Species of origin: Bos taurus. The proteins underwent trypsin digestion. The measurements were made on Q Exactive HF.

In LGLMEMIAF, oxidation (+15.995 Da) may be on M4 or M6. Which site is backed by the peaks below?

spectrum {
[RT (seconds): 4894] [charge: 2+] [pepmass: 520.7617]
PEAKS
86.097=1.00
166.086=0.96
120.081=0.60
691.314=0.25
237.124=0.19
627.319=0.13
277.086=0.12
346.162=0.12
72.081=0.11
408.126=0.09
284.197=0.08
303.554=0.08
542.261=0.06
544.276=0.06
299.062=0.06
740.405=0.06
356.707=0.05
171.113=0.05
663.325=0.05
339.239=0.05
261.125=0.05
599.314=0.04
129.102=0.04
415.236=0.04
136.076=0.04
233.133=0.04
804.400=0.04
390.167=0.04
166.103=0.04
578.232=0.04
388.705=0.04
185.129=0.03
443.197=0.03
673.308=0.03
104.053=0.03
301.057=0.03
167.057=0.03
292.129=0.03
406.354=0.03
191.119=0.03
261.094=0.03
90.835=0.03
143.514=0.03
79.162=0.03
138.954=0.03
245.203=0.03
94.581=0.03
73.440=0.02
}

The modification lies on M6, hence LGLMEM[+15.9949]IAF. Placement on M6 fits b4 at 415.236 and b5 at 544.276; placement on M4 does not.

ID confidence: 0.98
Matched peaks: 86.097: imm(L/I); 166.086: y1; 120.081: imm(F); 691.314: b6; 237.124: y2; 627.319: b6-CH4SO; 277.086: int EM[+15.9949]; 408.126: int MEM[+15.9949]; 284.197: b3; 544.276: b5; 740.405: b7-CH4SO; 171.113: b2; 663.325: a6; 261.125: int M[+15.9949]I; 415.236: b4; 233.133: int M[+15.9949]I-CO; 804.400: b7; 390.167: int EM[+15.9949]I; 185.129: int IA; 673.308: b6-H2O; 104.053: imm(M)